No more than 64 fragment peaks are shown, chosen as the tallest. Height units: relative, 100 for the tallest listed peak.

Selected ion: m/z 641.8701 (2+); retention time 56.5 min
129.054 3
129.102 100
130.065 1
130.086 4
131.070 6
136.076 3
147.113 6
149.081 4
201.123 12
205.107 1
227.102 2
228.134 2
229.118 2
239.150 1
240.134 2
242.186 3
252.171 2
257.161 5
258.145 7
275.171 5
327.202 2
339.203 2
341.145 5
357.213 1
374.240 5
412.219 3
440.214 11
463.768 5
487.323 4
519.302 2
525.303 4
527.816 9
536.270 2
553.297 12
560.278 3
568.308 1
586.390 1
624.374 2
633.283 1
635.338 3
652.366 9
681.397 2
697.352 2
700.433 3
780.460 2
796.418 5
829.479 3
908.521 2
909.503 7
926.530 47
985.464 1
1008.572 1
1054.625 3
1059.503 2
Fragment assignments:
* 129.102 = y1-H2O
* 926.530 = y8
* 201.123 = a2
* 553.297 = PENVL internal
* 440.214 = PENV internal
* 652.366 = PENVLV internal
* 527.816 = y9²⁺
* 258.145 = y2-NH3
* 909.503 = b8
* 147.113 = y1
* 341.145 = PEN internal
* 275.171 = y2
* 374.240 = y3
* 463.768 = y8²⁺
* 796.418 = b7
* 257.161 = y2-H2O
* 487.323 = y4
* 130.086 = y1-NH3
* 242.186 = LK internal
* 700.433 = y6
* 1054.625 = y9
* 829.479 = y7
* 228.134 = VQ internal
* 697.352 = b6
* 908.521 = y8-H2O
* 327.202 = NVL internal
* 339.203 = b3-H2O
* 227.102 = PE internal
* 229.118 = b2
* 519.302 = y9-NH3²⁺
* 1008.572 = b9
* 586.390 = y5
* 357.213 = b3
Proposed sequence: DLKPENVLVQK [0.99]
Modified residues: none
Protein match: non-specific serine/threonine protein kinase (AXG93_2587s1380, A0A176WSA1)
Species: Marchantia polymorpha

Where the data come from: Sample origin: Marchantia polymorpha. Protease for the digest: trypsin. Precursors were fragmented using HCD; instrument: Orbitrap Exploris 480.